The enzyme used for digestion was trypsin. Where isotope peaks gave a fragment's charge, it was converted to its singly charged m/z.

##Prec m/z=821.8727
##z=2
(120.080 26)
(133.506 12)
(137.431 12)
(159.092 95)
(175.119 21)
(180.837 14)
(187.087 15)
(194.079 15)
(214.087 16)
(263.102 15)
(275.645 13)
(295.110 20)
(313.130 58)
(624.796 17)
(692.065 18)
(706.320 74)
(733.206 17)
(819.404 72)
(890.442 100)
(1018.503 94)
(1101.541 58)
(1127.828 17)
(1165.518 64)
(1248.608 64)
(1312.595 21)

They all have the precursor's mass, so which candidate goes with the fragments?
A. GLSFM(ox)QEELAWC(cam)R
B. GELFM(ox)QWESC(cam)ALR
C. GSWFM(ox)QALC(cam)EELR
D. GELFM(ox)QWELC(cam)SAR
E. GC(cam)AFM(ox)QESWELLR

It's C: GSWFM(ox)QALC(cam)EELR. Matched b and y fragment ions: 1 for A, 1 for B, 6 for C, 1 for D and 1 for E.

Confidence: 0.99
Explained peaks: 890.442 -> y7, 159.092 -> immonium W, 1018.503 -> y8, 706.320 -> y5, 819.404 -> y6, 1248.608 -> y10-CH4SO, 313.130 -> b3-H2O, 1101.541 -> y9-CH4SO, 120.080 -> immonium F, 1312.595 -> y10, 175.119 -> y1, 295.110 -> internal-FM(ox)